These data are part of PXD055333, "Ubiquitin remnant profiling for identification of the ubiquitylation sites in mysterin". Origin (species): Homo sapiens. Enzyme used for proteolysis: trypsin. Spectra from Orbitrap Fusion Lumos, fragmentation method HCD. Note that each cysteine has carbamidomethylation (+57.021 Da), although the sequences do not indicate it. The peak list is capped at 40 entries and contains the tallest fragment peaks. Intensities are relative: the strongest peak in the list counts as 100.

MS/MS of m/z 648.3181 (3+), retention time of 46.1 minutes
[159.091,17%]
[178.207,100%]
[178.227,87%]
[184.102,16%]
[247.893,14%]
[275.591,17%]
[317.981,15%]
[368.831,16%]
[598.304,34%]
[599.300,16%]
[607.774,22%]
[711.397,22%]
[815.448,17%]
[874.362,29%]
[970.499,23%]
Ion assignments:
- immonium W, 159.091
- y5, 598.304
- b11-18^2, 607.774
- y6, 711.397
- b7, 874.362
- y9, 970.499
Possible sequences:
#1 WK[GG]DGSGEVGTTLQGHTR, probability 90%
Matched intensity: 33%
Organism: Homo sapiens
Order taken from the database: W1-E7, G9-T11, Q13-R17